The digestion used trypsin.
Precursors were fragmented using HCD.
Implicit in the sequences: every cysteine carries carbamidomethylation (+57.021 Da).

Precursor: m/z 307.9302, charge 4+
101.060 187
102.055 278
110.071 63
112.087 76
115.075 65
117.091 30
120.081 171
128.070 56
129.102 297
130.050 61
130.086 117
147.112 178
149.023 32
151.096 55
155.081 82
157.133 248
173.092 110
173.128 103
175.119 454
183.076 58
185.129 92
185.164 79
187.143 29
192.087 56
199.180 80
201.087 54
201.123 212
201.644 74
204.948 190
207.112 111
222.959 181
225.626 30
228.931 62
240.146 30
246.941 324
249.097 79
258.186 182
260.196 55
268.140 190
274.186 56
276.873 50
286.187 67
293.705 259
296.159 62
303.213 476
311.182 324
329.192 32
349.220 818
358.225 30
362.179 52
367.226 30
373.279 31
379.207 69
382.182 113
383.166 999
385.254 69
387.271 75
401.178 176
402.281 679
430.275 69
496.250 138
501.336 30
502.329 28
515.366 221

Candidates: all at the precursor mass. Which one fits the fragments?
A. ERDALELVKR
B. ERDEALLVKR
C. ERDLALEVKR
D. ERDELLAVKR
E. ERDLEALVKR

Answer E: ERDLEALVKR. b and y ion matches: 8 for A, 8 for B, 7 for C, 7 for D and 10 for E.

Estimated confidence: 99%
Peaks accounted for: 102.055 = a1, 112.087 = imm. R-NH3, 157.133 = int(AL-CO), 173.092 = int(EA-CO), 175.119 = y1, 183.076 = int(EA-H2O), 185.129 = int(AL), 192.087 = b3-H2O 2+, 201.087 = int(EA), 201.644 = y3 2+, 258.186 = y4 2+, 268.140 = b2-H2O, 286.187 = y2-NH3, 293.705 = y5 2+, 303.213 = y2, 349.220 = y6-H2O 2+, 358.225 = y6 2+, 367.226 = y9 3+, 383.166 = b3-H2O, 385.254 = y3-NH3, 401.178 = b3, 402.281 = y3, 496.250 = b4-H2O, 515.366 = y4